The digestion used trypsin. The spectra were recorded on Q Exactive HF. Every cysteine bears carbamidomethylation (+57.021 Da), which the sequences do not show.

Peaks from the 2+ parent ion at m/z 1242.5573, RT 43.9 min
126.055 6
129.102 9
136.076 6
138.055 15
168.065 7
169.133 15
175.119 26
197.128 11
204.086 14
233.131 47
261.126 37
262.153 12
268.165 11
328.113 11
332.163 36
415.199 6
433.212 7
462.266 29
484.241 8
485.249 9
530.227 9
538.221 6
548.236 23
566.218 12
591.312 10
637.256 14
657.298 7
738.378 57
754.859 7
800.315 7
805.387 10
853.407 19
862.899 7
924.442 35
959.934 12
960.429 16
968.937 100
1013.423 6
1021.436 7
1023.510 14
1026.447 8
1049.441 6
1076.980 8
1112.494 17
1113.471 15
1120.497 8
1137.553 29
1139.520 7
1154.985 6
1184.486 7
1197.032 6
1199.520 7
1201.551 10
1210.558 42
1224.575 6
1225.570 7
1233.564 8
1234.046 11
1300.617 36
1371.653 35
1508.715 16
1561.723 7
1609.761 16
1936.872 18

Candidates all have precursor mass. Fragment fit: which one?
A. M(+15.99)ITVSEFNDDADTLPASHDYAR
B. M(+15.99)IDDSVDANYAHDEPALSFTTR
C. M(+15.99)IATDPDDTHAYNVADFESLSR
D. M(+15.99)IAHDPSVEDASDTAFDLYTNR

C, M(+15.99)IATDPDDTHAYNVADFESLSR. The b and y ion matches total 4 for A, 3 for B, 26 for C and 5 for D.

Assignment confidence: high
Fragment annotation: Y immonium (136.08), y1 (175.12), b2-CH4SO (197.13), a2 (233.13), b2 (261.13), y2 (262.15), b3-CH4SO (268.17), DPD internal (328.11), b3 (332.16), b4-H2O (415.20), b4 (433.21), y4 (462.27), b5-CH4SO (484.24), b5-H2O (530.23), b5 (548.24), PDDTH internal (566.22), y5 (591.31), PDDTHA internal (637.26), y6 (738.38), y13 2+ (754.86), y14 2+ (805.39), y7 (853.41), y15 2+ (862.90), y8 (924.44), y17-H2O 2+ (959.93), y17-NH3 2+ (960.43), y17 2+ (968.94), y9 (1023.51), y18 2+ (1026.45), y19 2+ (1076.98), y20 2+ (1112.49), b11-CH4SO (1120.50), y10 (1137.55), b11 (1184.49), precursor-CH4SO 2+ (1210.56), precursor-NH3 2+ (1234.05), y11 (1300.62), y12 (1371.65), y13 (1508.72), y14 (1609.76), y17 (1936.87)